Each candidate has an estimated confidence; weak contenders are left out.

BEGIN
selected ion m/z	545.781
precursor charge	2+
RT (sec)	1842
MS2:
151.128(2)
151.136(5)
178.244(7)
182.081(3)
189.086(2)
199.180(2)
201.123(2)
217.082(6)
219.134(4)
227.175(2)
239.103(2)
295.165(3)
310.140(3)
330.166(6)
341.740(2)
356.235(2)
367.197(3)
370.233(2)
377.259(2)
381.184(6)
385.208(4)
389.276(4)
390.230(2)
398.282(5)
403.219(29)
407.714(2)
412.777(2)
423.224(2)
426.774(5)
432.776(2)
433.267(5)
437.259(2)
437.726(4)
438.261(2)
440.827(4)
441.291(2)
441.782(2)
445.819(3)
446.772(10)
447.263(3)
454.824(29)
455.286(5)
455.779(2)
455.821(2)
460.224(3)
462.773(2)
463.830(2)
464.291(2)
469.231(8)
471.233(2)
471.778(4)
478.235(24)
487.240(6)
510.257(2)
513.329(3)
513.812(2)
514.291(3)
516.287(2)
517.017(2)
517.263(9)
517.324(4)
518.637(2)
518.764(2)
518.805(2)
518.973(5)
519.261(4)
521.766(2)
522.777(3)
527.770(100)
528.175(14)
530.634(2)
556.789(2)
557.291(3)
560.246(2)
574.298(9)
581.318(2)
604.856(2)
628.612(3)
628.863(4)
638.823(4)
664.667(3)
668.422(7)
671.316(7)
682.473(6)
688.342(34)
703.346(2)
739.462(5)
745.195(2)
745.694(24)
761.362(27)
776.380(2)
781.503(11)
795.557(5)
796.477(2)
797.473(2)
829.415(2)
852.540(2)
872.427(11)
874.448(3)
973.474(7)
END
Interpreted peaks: 219.134 y2 +TV; 403.219 y4 +PS; 517.263 y5 +N; 776.380 y8 +STA; 574.298 b5; 688.342 b6 +N; 872.427 b8 +PS; 973.474 b9 +T; 487.240 b9²⁺; 201.123 y2-H2O; 385.208 y4-H2O; 671.316 b6-NH3; 478.235 b9-H2O²⁺
Candidate peptides: {"KWSTANPSTV": 0.99}
Theoretical neutral mass: 1089.5455 Da; Bonds covered: 5 of 9; Source protein: CLIP-associating protein 2 (CLASP2, O75122); Protein positions: 338-347; Taxon: Homo sapiens; Observed mass: 1089.547 Da; Order not shown by the fragments: K1-W2, S3-A5, P7-S8
Further peaks fit a co-eluting peptide: KRNGVIIAGY/2 at m/z 545.82, with 182.081 y1; 239.103 y2; 310.140 y3; 423.224 y4; 668.422 b6; 781.503 b7; 852.540 b8

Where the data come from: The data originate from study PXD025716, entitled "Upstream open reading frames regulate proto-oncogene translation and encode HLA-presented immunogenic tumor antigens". This one is from Homo sapiens. Digestion protocol: none (no protease). Dissociation method: CID.